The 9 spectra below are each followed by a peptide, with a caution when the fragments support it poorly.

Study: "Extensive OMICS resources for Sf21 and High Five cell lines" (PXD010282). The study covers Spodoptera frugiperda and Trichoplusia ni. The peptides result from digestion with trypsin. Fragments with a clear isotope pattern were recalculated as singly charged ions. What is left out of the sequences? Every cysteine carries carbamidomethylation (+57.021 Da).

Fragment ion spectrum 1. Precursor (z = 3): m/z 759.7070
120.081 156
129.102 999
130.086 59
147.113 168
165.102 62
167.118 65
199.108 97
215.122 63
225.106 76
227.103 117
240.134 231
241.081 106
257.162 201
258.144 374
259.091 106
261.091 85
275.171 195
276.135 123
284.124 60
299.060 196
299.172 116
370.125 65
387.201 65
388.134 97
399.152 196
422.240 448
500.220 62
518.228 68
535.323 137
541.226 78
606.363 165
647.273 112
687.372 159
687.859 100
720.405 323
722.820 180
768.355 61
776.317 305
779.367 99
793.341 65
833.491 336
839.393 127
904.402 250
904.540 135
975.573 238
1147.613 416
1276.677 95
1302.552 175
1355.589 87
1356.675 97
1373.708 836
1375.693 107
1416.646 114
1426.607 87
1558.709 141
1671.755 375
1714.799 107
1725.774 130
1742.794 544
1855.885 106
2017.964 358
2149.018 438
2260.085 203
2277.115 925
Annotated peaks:
| m/z | ion |
|---|---|
| 120.081 | imm. F |
| 129.102 | y1-H2O |
| 130.086 | y1-NH3 |
| 147.113 | y1 |
| 199.108 | int(PE-CO) |
| 227.103 | int(PE) |
| 241.081 | int(EE-H2O) |
| 257.162 | y2-H2O |
| 258.144 | y2-NH3 |
| 259.091 | int(EE) |
| 261.091 | int(ME) |
| 275.171 | y2 |
| 276.135 | int(FQ) |
| 284.124 | int(PEG) |
| 299.172 | int(ALN) |
| 370.125 | int(EEE-H2O) |
| 388.134 | int(EEE) |
| 399.152 | int(PEGD) |
| 422.240 | y3 |
| 500.220 | b4-H2O |
| 518.228 | b4 |
| 535.323 | y4 |
| 541.226 | int(PEGDAA) |
| 606.363 | y5 |
| 647.273 | b5 |
| 720.405 | y6 |
| 722.820 | b13(2+) |
| 776.317 | b6 |
| 779.367 | b14(2+) |
| 833.491 | y7 |
| 904.402 | b7 |
| 975.573 | y9 |
| 1147.613 | y11 |
| 1302.552 | b11 |
| 1355.589 | b12-H2O |
| 1356.675 | y13-NH3 |
| 1373.708 | y13 |
| 1426.607 | b13-H2O |
| 1671.755 | b15 |
| 1714.799 | a16 |
| 1725.774 | b16-NH3 |
| 1742.794 | b16 |
| 1855.885 | b17 |
| 2017.964 | y18 |
| 2149.018 | y19 |
| 2277.115 | precursor |
First choice: KMEEEEKPEGDAALNALFQK (0.99)
Mods: none
Share of listed intensity explained: 84%

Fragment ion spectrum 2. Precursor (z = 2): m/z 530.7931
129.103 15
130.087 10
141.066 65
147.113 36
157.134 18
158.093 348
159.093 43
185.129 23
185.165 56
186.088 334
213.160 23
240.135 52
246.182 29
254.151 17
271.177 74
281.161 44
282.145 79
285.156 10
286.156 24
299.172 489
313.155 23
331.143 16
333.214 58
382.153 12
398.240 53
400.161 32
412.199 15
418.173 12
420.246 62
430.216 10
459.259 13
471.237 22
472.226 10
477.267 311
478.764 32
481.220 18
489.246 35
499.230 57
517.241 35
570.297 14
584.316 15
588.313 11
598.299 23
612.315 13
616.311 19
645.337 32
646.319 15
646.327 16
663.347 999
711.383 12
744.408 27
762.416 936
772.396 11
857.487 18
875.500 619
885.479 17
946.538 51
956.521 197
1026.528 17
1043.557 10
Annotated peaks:
| m/z | ion |
|---|---|
| 129.103 | y1-H2O |
| 130.087 | y1-NH3 |
| 147.113 | y1 |
| 157.134 | int(AL-CO) |
| 158.093 | a2 |
| 159.093 | imm. W |
| 185.129 | int(AL) |
| 185.165 | int(LV-CO) |
| 186.088 | b2 |
| 213.160 | int(LV) |
| 246.182 | y2 |
| 271.177 | a3 |
| 281.161 | b3-H2O |
| 282.145 | b3-NH3 |
| 286.156 | int(VW) |
| 299.172 | b3 |
| 331.143 | int(WGS) |
| 333.214 | y3 |
| 398.240 | b4 |
| 418.173 | int(WGSS) |
| 420.246 | y4 |
| 459.259 | y5-H2O |
| 477.267 | y5 |
| 584.316 | b5 |
| 645.337 | y6-H2O |
| 646.319 | y6-NH3 |
| 663.347 | y6 |
| 744.408 | y7-H2O |
| 762.416 | y7 |
| 857.487 | y8-H2O |
| 875.500 | y8 |
| 946.538 | y9 |
First choice: NALVWGSSVK (0.99)
Mods: none
Share of listed intensity explained: 86%

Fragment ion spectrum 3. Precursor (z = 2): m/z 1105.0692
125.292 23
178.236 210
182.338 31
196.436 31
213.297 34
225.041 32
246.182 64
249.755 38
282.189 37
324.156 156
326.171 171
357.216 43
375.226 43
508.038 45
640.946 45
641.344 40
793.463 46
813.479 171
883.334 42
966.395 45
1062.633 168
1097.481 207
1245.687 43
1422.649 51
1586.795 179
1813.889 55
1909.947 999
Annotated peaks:
| m/z | ion |
|---|---|
| 246.182 | y2 |
| 324.156 | int(PPE) |
| 326.171 | int(PLD) |
| 357.216 | y3-H2O |
| 375.226 | y3 |
| 813.479 | y7 |
| 1586.795 | y14 |
| 1909.947 | y17 |
First choice: VSLPPEPMDTDTLPLDIEVK (0.90)
Mods: none
Share of listed intensity explained: 60%

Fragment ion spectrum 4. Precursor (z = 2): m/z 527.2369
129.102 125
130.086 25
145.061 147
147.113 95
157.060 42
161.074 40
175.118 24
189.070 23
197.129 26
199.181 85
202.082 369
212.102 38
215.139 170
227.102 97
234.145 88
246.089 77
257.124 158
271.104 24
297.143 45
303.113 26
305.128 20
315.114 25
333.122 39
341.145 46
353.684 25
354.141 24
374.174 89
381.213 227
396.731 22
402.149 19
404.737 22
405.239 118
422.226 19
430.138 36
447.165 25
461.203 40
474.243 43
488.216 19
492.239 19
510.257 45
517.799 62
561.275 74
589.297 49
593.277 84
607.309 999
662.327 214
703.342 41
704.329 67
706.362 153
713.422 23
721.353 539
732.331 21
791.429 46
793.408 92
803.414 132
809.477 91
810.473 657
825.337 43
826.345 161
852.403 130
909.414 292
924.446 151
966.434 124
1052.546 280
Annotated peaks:
| m/z | ion |
|---|---|
| 129.102 | y1-H2O |
| 130.086 | y1-NH3 |
| 145.061 | b2 |
| 147.113 | y1 |
| 161.074 | int(GM-CO) |
| 189.070 | int(GM) |
| 202.082 | b3 |
| 212.102 | int(NP) |
| 227.102 | int(PE) |
| 234.145 | y2 |
| 246.089 | int(MN) |
| 303.113 | int(GMN) |
| 305.128 | a4 |
| 315.114 | b4-H2O |
| 333.122 | b4 |
| 341.145 | int(NPE) |
| 374.174 | int(PEF) |
| 381.213 | y3 |
| 430.138 | b5-NH3 |
| 447.165 | b5 |
| 461.203 | int(PEFS) |
| 488.216 | int(NPEF) |
| 510.257 | y4 |
| 589.297 | y5-H2O |
| 607.309 | y5 |
| 703.342 | y6-H2O |
| 704.329 | y6-NH3 |
| 721.353 | y6 |
| 909.414 | y8 |
| 966.434 | y9 |
First choice: SGGMNPEFSK (0.99)
Mods: none
Share of listed intensity explained: 54%

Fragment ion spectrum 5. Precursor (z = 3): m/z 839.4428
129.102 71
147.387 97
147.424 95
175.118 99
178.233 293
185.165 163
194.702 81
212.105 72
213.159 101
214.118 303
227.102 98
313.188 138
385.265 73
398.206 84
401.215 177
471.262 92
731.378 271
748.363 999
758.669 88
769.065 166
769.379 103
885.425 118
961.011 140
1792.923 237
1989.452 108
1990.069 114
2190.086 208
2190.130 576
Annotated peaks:
| m/z | ion |
|---|---|
| 175.118 | y1 |
| 185.165 | a2 |
| 213.159 | b2 |
| 214.118 | int(VN) |
| 227.102 | int(PE) |
| 398.206 | int(PGDK) |
| 748.363 | y6 |
| 885.425 | y7 |
| 961.011 | y16(2+) |
| 1792.923 | y15 |
| 2190.130 | y19 |
First choice: LVNPGDKPEILLENVHPEAFER (0.90)
Mods: none
Share of listed intensity explained: 56%

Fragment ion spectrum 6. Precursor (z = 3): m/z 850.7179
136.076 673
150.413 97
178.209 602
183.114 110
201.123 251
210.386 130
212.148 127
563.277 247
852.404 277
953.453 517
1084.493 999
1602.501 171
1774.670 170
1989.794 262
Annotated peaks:
| m/z | ion |
|---|---|
| 136.076 | imm. Y |
| 201.123 | a2 |
| 563.277 | y5 |
| 852.404 | y8 |
| 953.453 | y9 |
| 1084.493 | y10 |
First choice: DLYEGIDTEETTVMTSTTGETTR (0.60)

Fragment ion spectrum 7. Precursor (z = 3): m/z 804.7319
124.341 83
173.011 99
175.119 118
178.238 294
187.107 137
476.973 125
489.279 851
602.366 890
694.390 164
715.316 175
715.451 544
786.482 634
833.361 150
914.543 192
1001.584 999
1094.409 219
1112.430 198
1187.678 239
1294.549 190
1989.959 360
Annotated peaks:
| m/z | ion |
|---|---|
| 175.119 | y1 |
| 187.107 | int(SV) |
| 489.279 | y5 |
| 602.366 | y6 |
| 715.451 | y7 |
| 786.482 | y8 |
| 914.543 | y9 |
| 1001.584 | y10 |
| 1094.409 | b10-H2O |
| 1112.430 | b10 |
| 1187.678 | y12 |
| 1294.549 | b12-H2O |
First choice: EGPDVHTDCTISVSQALLGGTVR (0.90)
Mods: only the fixed ones
Share of listed intensity explained: 78%

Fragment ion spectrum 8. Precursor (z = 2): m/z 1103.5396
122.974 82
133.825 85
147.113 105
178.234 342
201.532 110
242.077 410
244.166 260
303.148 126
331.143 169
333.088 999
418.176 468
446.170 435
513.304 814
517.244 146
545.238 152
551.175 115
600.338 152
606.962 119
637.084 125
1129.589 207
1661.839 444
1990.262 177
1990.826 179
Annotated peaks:
| m/z | ion |
|---|---|
| 147.113 | y1 |
| 244.166 | y2 |
| 331.143 | int(CGL) |
| 333.088 | b3 |
| 418.176 | a4 |
| 446.170 | b4 |
| 513.304 | y5 |
| 517.244 | a5 |
| 545.238 | b5 |
| 600.338 | y6 |
| 1129.589 | y11 |
| 1661.839 | y15 |
First choice: DCGLVYQQLTEDLASPATPK (0.90)
Mods: only the fixed ones
Share of listed intensity explained: 70%

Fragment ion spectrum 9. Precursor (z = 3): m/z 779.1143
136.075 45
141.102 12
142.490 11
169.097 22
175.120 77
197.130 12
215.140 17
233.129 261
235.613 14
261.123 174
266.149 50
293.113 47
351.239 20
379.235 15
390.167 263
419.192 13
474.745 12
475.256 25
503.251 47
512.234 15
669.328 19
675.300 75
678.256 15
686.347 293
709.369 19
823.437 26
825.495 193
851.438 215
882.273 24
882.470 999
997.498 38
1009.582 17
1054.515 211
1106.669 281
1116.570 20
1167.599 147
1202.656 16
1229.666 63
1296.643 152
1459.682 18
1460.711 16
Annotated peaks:
| m/z | ion |
|---|---|
| 175.120 | y1 |
| 266.149 | int(APP) |
| 379.235 | int(PPAL) |
| 474.745 | b10(2+) |
| 709.369 | b7 |
| 825.495 | y8 |
| 851.438 | b9 |
| 1106.669 | y11 |
| 1116.570 | b12 |
| 1229.666 | b13 |
First choice: RAAPPTDAAPPALPALPALQLGAR (0.90)
Mods: none
Share of listed intensity explained: 24%